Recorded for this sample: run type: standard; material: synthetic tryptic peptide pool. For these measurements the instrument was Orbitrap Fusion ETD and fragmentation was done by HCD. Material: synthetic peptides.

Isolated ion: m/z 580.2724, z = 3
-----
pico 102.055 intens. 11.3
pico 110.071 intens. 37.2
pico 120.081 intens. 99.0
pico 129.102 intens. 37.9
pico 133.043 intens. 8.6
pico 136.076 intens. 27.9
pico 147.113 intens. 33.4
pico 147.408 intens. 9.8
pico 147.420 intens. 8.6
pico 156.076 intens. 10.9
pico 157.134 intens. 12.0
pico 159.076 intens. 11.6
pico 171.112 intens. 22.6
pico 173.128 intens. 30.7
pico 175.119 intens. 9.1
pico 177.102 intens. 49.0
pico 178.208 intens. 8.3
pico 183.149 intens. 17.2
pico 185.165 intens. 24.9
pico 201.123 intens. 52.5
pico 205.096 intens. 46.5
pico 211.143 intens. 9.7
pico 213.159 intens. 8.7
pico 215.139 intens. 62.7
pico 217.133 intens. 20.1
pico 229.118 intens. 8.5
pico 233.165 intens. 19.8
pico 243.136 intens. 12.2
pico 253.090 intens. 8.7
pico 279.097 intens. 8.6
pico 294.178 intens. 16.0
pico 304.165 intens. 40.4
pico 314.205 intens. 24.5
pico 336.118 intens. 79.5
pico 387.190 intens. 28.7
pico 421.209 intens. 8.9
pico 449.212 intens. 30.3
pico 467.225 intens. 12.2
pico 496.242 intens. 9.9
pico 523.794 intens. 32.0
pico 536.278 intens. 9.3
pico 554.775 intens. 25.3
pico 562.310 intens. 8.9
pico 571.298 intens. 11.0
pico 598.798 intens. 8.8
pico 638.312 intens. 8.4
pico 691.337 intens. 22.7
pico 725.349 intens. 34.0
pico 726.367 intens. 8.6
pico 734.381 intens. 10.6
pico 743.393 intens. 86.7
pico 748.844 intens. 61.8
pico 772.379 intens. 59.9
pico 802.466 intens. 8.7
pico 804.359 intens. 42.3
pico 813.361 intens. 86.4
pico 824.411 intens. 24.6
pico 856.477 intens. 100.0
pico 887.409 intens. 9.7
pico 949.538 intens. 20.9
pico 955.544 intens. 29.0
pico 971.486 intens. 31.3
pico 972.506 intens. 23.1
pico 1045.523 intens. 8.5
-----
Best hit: IEDWSHFVSSAGEFK, firm
PTMs: none | Calculated mass: 1737.7999 Da | Explained intensity: 37% | Backbone bonds with an ion: 10 of 14 | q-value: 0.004 | Measured neutral mass: 1737.795 Da
Fragment ions:
| m/z | ion |
|---|---|
| 102.055 | imm. E |
| 110.071 | imm. H |
| 120.081 | imm. F |
| 129.102 | y1-H2O |
| 147.113 | y1 |
| 215.139 | a2 |
| 243.136 | b2 |
| 294.178 | y2 |
| 421.209 | FVSS internal |
| 554.775 | y10^2+ |
| 638.312 | y6 |
| 691.337 | y12^2+ |
| 725.349 | y7 |
| 748.844 | y13^2+ |
| 804.359 | y14-H2O^2+ |
| 813.361 | y14^2+ |
| 824.411 | y8 |
| 971.486 | y9 |